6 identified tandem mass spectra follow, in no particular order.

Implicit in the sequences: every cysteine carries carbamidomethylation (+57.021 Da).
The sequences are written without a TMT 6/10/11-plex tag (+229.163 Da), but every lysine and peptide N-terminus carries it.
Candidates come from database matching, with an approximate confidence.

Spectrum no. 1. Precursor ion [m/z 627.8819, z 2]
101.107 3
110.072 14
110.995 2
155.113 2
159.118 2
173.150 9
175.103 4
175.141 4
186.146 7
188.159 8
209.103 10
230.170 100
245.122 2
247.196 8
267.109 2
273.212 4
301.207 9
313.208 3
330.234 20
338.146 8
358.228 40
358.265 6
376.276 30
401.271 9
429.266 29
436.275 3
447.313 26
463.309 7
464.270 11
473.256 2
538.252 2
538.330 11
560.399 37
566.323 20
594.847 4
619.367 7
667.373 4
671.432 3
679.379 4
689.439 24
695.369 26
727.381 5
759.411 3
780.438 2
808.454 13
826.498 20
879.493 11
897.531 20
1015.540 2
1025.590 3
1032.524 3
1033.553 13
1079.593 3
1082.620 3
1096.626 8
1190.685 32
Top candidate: QAHELAK
Confidence: 0.99
Alternatives: none in contention
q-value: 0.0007
Peak labels: {"whole tag": 230.170, "b1": 358.228, "y3": 560.399, "y1": 376.276, "b2": 429.266, "y2": 447.313, "b4": 695.369, "y4": 689.439, "a1": 330.234, "y5": 826.498, "b3": 566.323, "y6": 897.531, "immonium H": 110.072, "b5": 808.454, "a3": 538.330, "b6": 879.493, "int(AH)": 209.103, "a2": 401.271, "int(AHE)": 338.146, "p-NH3++": 619.367, "y1-H2O": 358.265, "a4": 667.373, "y4-H2O": 671.432, "int(HE)": 267.109}

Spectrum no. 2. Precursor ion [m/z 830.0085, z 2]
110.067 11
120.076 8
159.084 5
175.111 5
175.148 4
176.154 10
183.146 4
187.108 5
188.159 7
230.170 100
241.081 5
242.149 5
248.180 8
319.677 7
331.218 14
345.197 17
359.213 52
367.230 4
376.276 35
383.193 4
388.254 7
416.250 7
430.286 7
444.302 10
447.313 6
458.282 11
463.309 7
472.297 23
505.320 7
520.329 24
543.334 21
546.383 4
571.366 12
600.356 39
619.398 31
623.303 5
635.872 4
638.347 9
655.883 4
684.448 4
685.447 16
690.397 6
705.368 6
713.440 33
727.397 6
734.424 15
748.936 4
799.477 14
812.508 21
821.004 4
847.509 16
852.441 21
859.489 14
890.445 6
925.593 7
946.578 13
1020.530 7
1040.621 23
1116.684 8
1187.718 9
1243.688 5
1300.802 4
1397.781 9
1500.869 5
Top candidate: EIAGIVLDVGSK
Confidence: 0.99
Alternatives: none in contention
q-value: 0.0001
Peak labels: {"whole tag": 230.170, "b1": 359.213, "b4": 600.356, "y1": 376.276, "b5": 713.440, "y4": 619.398, "y3": 520.329, "b2": 472.297, "b8": 1040.621, "b3": 543.334, "b6": 812.508, "y6": 847.509, "a5": 685.447, "y5": 734.424, "a1": 331.218, "y7": 946.578, "a2": 444.302, "y10": 1187.718, "y9": 1116.684, "y2": 463.309, "b7": 925.593, "int(IAG)": 242.149, "y11": 1300.802, "p-H2O++": 821.004}

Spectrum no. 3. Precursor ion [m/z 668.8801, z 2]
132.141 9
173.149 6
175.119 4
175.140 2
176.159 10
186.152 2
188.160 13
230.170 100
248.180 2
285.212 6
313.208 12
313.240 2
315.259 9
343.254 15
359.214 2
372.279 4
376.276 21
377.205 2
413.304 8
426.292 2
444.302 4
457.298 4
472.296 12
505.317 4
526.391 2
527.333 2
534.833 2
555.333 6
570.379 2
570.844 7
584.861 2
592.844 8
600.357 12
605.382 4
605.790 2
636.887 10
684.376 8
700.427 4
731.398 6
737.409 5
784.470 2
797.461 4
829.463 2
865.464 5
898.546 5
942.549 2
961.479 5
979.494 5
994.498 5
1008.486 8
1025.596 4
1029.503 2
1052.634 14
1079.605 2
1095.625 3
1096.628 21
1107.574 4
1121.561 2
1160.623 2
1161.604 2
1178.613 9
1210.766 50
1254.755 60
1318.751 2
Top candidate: LEQMTEK
Confidence: 0.98
Alternatives: none in contention
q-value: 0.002
Peak labels: {"whole tag": 230.170, "y1": 376.276, "b1": 343.254, "b2": 472.296, "b3": 600.357, "a1": 315.259, "b4": 731.398, "y4": 737.409, "y6": 994.498, "b6": 961.479, "y5": 865.464, "y2": 505.317, "a2": 444.302}

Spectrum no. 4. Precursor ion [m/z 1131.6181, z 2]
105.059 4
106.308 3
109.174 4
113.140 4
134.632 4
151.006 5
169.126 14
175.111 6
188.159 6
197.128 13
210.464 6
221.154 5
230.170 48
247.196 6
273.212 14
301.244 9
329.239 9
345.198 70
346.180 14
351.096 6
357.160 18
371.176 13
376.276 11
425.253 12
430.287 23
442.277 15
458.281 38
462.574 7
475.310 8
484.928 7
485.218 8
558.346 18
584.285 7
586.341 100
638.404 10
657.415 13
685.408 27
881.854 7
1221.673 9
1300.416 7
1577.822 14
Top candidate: DIQVPVCPLCNVPVPVAR
Confidence: 0.90
Alternatives: none in contention
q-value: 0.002
Peak labels: {"b3": 586.341, "b1": 345.198, "whole tag": 230.170, "b2": 458.281, "b4": 685.408, "a2": 430.287, "int(PVC)": 357.160, "a3": 558.346, "y4": 442.277, "y14": 1577.822, "int(CPL)": 371.176, "int(VP)": 197.128, "a4": 657.415, "y4-NH3": 425.253, "y6": 638.404, "y11": 1221.673, "int(PLCN)": 485.218, "int(PLCNV)": 584.285}

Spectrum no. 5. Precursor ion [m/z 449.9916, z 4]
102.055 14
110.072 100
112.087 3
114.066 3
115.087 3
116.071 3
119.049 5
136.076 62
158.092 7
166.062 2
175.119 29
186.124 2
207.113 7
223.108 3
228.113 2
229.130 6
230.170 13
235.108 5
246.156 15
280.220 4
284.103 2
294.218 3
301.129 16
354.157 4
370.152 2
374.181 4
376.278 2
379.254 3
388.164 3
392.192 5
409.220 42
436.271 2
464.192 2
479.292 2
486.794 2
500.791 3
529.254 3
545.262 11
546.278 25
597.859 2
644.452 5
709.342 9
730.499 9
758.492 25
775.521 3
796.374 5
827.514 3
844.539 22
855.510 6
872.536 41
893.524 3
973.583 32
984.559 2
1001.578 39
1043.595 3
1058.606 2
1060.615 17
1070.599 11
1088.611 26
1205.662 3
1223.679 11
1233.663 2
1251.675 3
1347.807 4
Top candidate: KGNNESYHYAR
Confidence: 0.99
Alternatives: none in contention
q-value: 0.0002
Peak labels: {"immonium H": 110.072, "immonium Y": 136.076, "y3": 409.220, "b4": 872.536, "b5": 1001.578, "a5": 973.583, "y1": 175.119, "b6": 1088.611, "y4": 546.278, "b3": 758.492, "a4": 844.539, "a6": 1060.615, "int(YH)": 301.129, "y2": 246.156, "immonium E": 102.055, "whole tag": 230.170, "b6-H2O": 1070.599, "a7": 1223.679, "a3": 730.499, "y5": 709.342, "y1-NH3": 158.092, "int(YA-CO)": 207.113, "y2-NH3": 229.130, "b4-NH3": 855.510, "b2": 644.452, "y6": 796.374, "int(YA)": 235.108, "y3-NH3": 392.192, "immonium R-NH3": 112.087, "b1++": 294.218, "b7": 1251.675, "int(SYH)": 388.164, "y4-NH3": 529.254, "b7-H2O": 1233.663, "int(YHY)": 464.192, "b5-NH3": 984.559, "int(SYH-H2O)": 370.152}

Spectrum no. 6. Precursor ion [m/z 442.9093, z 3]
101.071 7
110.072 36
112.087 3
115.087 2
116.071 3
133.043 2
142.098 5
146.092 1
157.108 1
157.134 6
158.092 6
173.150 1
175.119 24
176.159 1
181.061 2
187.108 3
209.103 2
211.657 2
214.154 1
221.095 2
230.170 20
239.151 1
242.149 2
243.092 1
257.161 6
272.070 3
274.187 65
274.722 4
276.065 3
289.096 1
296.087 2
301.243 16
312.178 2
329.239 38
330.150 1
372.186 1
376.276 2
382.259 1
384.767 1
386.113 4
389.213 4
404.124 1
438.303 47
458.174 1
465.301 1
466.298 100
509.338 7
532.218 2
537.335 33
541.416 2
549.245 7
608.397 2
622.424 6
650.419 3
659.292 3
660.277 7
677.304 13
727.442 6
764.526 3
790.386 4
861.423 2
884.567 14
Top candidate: VHAIQCDVR
Confidence: 0.99
Alternatives: none in contention
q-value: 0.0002
Peak labels: {"b2": 466.298, "y2": 274.187, "a2": 438.303, "b1": 329.239, "immonium H": 110.072, "b3": 537.335, "y1": 175.119, "whole tag": 230.170, "a1": 301.243, "y5": 677.304, "a3": 509.338, "y5-NH3": 660.277, "y4": 549.245, "immonium Q": 101.071, "y1-NH3": 158.092, "y2-NH3": 257.161, "a4": 622.424, "y6": 790.386, "y3": 389.213, "int(CD)": 276.065, "b4": 650.419, "y5-H2O": 659.292, "immonium R-NH3": 112.087, "int(IQ)": 242.149, "immonium C(cam)": 133.043, "y4-NH3": 532.218, "y7": 861.423, "int(HA)": 209.103, "int(QCD)": 404.124, "int(IQ-CO)": 214.154, "int(QC)": 289.096, "y1-H2O": 157.108, "y5-H2O++": 330.150, "y3-NH3": 372.186}

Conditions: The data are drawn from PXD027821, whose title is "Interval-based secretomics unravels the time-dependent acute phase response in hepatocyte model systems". The sample was sourced from Homo sapiens. Digestion protease: trypsin. Spectra were acquired on Q Exactive.